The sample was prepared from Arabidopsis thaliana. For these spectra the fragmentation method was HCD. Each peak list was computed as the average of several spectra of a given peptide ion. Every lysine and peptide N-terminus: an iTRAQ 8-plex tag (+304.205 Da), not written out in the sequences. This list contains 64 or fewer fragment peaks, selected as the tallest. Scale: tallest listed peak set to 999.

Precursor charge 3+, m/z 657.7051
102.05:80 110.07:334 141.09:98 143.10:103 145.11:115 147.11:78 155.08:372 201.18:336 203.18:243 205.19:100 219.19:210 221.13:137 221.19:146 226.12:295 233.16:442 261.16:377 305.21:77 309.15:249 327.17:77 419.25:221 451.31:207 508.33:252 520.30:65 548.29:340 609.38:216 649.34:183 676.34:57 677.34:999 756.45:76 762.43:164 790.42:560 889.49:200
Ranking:
1. NEELVPGATFTGK - 99%
Calculated mass: 1970.0934 Da
Intensity explained: 59%
Protein match: Polyprotein of EF-Ts, chloroplastic (PETs, Q9SZD6)
What each peak is: b3 = 677.34; b4 = 790.42; internal-PG = 155.08; b2 = 548.29; internal-PGA = 226.12; y2 = 508.33; b1 = 419.25; y3 = 609.38; y1 = 451.31; b5 = 889.49; a3 = 649.34; a4 = 762.43; imm(E) = 102.05; internal-PGAT = 327.17; intact tag = 305.21; y4 = 756.45; a2 = 520.30